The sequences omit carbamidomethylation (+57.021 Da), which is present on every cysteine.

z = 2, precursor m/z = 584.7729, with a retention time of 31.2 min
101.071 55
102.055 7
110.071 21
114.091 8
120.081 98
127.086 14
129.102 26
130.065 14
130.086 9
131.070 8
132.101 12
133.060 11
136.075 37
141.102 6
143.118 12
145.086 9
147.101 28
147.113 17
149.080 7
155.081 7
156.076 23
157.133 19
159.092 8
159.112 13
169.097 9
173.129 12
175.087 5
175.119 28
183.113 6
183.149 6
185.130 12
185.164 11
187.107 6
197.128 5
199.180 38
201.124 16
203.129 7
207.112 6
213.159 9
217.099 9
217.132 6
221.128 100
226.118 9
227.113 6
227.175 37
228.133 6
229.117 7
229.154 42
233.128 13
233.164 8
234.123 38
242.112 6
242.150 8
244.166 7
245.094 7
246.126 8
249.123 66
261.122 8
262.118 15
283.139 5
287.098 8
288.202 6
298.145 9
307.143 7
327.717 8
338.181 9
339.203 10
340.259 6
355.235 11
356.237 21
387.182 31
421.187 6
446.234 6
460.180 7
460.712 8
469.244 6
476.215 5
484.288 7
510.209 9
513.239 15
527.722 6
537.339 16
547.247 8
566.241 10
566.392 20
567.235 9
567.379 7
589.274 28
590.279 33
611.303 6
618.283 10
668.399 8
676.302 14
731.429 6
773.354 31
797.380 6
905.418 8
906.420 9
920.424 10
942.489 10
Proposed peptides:
#1 TFFPYSQAAH	99%
Calculated mass: 1167.5349 Da | Mass error: -3.1 ppm | Cleavages seen: 7 of 9 | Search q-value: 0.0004 | Residues whose order the peaks leave open: T1-F2, S6-Q7
Identified fragments:
101.071 → imm Q
110.071 → imm H
120.081 → imm F
136.075 → imm Y
156.076 → y1+
221.128 → a2+
227.113 → y2+
249.123 → b2+
298.145 → y3+
387.182 → y7++
460.712 → y8++
476.215 → internal PYSQ
513.239 → y5+
547.247 → internal PYSQA
618.283 → internal PYSQAA
676.302 → y6+
773.354 → y7+
920.424 → y8+

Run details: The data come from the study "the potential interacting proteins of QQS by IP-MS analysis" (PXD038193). This one is from Arabidopsis thaliana. The sample: material: anthers; time: flower stage 12-15; genotype: QQS overexpression (35S:QQS-GFP); extract: anti-GFP immunoprecipitation. Peptides were generated by digestion with trypsin. Setup: LTQ, HCD.